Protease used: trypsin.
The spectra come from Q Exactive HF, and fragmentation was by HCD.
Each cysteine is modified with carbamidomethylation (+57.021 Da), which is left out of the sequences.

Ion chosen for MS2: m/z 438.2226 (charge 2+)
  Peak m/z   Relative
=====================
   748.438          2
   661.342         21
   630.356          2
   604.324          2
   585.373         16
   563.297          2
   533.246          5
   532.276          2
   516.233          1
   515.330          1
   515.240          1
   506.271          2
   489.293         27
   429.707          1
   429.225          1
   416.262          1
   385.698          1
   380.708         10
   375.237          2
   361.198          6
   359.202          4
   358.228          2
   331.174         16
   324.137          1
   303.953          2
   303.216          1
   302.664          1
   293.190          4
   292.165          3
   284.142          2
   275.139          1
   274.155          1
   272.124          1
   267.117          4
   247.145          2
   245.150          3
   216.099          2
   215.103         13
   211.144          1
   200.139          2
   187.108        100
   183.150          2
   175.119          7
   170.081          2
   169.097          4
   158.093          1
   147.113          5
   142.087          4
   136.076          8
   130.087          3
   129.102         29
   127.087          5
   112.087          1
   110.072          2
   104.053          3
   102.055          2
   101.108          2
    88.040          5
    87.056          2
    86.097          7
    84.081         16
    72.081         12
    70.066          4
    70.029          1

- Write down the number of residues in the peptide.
  It has 7 residues.

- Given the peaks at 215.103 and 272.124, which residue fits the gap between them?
  The difference is 57.021, which corresponds to glycine (G), residue mass 57.021.

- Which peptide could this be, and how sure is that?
  DVGDWRK, 0.99

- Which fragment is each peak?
  y1	147.113
y2	303.216
y3	489.293
y4	604.324
y4++	302.664
y5	661.342
y5++	331.174
y6++	380.708
b2	215.103
b3	272.124
y1-H2O	129.102
y1-NH3	130.087
a1	88.040
a2	187.108
parent-NH3++	429.707
int GDWR	515.240
immonium V	72.081
immonium K-NH3	84.081
immonium K	101.108
immonium R-NH3	112.087

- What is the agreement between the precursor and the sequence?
  Computed m/z 438.2221, giving +1.1 ppm error.